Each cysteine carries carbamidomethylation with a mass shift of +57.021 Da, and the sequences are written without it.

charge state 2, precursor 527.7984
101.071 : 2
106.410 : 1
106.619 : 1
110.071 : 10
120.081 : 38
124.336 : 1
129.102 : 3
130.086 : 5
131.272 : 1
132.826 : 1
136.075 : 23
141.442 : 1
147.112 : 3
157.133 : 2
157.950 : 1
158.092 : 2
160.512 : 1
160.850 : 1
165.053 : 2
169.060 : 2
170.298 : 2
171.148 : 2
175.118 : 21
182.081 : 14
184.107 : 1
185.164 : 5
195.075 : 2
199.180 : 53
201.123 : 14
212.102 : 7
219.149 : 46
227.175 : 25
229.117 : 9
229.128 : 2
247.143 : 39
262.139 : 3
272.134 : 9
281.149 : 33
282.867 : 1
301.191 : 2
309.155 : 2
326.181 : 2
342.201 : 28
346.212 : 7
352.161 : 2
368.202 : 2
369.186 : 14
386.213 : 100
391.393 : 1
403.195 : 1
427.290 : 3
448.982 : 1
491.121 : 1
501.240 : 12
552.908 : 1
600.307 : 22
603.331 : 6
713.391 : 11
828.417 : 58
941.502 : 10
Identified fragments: 158.092 [y1-NH3]; 175.118 [y1]; 184.107 [internal PN-CO]; 199.180 [a2]; 201.123 [internal LD-CO]; 212.102 [internal PN]; 227.175 [b2]; 229.117 [internal LD]; 272.134 [y2-NH3]; 342.201 [b3]; 368.202 [y3-H2O]; 369.186 [y3-NH3]; 386.213 [y3]; 501.240 [y4]; 600.307 [y5]; 713.391 [y6]; 828.417 [y7]; 941.502 [y8]
What it could be:
- ILDIVDPNR, 0.99
Theoretical neutral mass: 1053.5819 Da | Mass error: +0.4 ppm | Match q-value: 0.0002 | Source protein: BMA-SPC-1 (Bma-spc-1, A0A0H5S2L4) | Residues: 2325-2333 | Stretches of unproven order: P7-N8

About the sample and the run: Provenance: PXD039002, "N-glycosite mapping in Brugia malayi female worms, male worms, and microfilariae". Species of origin: Brugia malayi. Conditions of this sample: material: whole worms; time: adult female; treatment: PNGase F deglycosylation in 18O water; extract: total tryptic peptides (no enrichment). Protein digestion was performed with trypsin. Precursors were fragmented using HCD; instrument: Q Exactive.